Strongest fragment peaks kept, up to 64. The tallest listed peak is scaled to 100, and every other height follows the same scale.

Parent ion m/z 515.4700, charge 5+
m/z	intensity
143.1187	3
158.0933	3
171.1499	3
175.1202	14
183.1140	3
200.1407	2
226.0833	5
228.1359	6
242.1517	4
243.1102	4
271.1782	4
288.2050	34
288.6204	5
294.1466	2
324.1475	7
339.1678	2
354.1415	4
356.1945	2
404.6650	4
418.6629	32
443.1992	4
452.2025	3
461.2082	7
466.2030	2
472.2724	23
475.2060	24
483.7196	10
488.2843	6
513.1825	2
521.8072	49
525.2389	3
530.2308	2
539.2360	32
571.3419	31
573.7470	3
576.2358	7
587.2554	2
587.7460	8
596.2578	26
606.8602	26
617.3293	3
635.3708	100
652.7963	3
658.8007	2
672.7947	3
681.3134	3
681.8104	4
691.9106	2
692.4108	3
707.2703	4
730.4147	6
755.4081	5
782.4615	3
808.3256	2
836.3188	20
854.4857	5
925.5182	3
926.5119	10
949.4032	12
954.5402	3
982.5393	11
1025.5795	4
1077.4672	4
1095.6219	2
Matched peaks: 175.1202: y1+ +R, 288.2050: y2+ +L, 488.2843: y4+ +AE, 617.3293: y5+ +E, 730.4147: y6+ +L, 472.2724: y8++ +GR, 521.8072: y9++ +V, 571.3419: y10++ +V, 606.8602: y11++ +A, 635.3708: y12++ +G, 691.9106: y13++ +L, 324.1475: b2+ +HW, 461.2082: b3+ +H, 576.2358: b4+ +D, 288.6204: b4++, 707.2703: b5+ +M, 354.1415: b5++, 836.3188: b6+ +E, 418.6629: b6++, 949.4032: b7+ +L, 475.2060: b7++, 1077.4672: b8+ +Q, 539.2360: b8++, 596.2578: b9++ +N, 652.7963: b10++ +L, 681.3134: b11++ +G, 158.0933: y1-NH3+, 271.1782: y2-NH3+, 926.5119: y8-NH3+, 1025.5795: y9-NH3+, 443.1992: b3-H2O+, 466.2030: b7-H2O++, 530.2308: b8-H2O++, 587.2554: b9-H2O++, 587.7460: b9-NH3++, 672.7947: b11-NH3++, 808.3256: a6+, 200.1407: int NL-CO, 228.1359: int NL, 242.1517: int LQ, 243.1102: int QN, 356.1945: int LQN, 513.1825: int HDME, 681.8104: b11++ isotope, 692.4108: y13++ isotope
Candidates:
* HWHDMELQNLGAVVGRLEAELR	very high, 99%
Chemical formula: C112H177N35O33S; Precursor mass error: +6.5 ppm; Explained intensity: 88%; Stretches of unproven order: H1-W2, G15-R16, A19-E20

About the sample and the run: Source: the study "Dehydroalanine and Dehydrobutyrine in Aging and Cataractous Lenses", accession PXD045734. The biological material was derived from Homo sapiens. Lens regions homogenized and split into water-soluble, urea-soluble and urea-insoluble fractions; reduced, alkylated, trypsin-digested, STAGE-tip cleaned; nanoLC C18 90-min gradient, Q Exactive Plus, data-dependent HCD MS/MS. Recorded for this sample: material: lens fiber cells; extract: urea-insoluble fraction. The peptides come from proteins digested with trypsin. Fragmentation was carried out by HCD.